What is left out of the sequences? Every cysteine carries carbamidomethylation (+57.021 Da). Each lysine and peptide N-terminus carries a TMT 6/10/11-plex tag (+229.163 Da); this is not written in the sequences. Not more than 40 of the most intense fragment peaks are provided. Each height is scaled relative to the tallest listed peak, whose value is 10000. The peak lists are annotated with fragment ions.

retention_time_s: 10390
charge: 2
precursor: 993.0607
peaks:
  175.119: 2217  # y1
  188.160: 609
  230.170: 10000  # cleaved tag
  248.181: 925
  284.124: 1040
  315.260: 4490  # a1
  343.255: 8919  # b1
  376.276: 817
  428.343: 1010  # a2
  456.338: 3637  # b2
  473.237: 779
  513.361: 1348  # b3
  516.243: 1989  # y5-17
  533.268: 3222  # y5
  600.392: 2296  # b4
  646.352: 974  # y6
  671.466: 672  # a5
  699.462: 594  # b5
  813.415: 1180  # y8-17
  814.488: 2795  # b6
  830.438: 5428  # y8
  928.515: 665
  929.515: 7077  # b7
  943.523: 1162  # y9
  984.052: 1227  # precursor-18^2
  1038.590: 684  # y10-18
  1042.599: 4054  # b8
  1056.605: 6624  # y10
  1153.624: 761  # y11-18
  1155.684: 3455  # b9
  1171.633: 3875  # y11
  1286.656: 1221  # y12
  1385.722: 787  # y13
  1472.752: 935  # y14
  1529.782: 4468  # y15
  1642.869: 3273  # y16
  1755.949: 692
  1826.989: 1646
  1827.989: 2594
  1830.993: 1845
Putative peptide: LIGSVDDLLPSLPSSSR
Posterior probability: 99%
Could also be: none found
Molecular formula: C84[13C]4H150N21[15N]O29; Matched intensity: 89%; Backbone bonds with an ion: 12 of 16; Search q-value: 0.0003; From protein: Protein-tyrosine kinase 2-beta (PTK2B, Q14289); Organism: Homo sapiens; Precursor neutral mass: 1984.107 Da; Residues whose order the peaks leave open: P10-S11, P13-S16

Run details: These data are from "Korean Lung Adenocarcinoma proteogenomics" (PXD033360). This sample is of Homo sapiens origin. Conditions of this sample: material: lung tissue; clinical group: never-smoker lung adenocarcinoma without EGFR or ALK alteration; extract: tryptic peptides, high-pH reversed-phase fraction, global proteome; fraction: 15. Cleavage enzyme: trypsin. Instrument: Q Exactive; fragmentation: HCD.